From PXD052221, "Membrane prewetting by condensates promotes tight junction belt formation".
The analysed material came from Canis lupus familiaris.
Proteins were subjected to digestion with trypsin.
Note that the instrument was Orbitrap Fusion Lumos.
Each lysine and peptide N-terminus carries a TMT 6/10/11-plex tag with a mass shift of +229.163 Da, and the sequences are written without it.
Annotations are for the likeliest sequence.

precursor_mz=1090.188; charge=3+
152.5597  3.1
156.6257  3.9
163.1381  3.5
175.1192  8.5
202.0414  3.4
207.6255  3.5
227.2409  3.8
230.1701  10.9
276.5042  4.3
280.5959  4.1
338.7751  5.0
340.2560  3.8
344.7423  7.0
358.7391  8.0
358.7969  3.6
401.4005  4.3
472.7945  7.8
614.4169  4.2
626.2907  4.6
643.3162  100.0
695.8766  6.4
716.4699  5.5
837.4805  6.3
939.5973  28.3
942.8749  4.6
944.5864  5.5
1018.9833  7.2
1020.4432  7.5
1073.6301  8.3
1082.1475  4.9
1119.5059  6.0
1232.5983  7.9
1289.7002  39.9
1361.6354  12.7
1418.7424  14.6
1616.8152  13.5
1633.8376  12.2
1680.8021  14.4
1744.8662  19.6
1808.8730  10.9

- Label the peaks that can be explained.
  175.12  y1
230.17  cleaved tag
358.74  b2^2
472.79  b4^2
626.29  y5-17
643.32  y5
716.47  b2
944.59  b4
1018.98  b13^2
1020.44  y8
1073.63  b5
1119.51  y9
1232.60  y10
1289.70  b7
1361.64  y11
1418.74  b8
1616.82  b10-64
1680.80  b10
1744.87  b11-64
1808.87  b11

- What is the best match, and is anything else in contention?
  * KEVEETDEM(+15.99)DQVELVDFDPNQER	0.99

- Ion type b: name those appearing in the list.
  b2, b4, b5, b7, b8, b10, b11 and b13.

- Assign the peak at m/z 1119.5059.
  mz=1119.5059; ion=y9; description=the last 9 residues (VDFDPNQER), charge 1+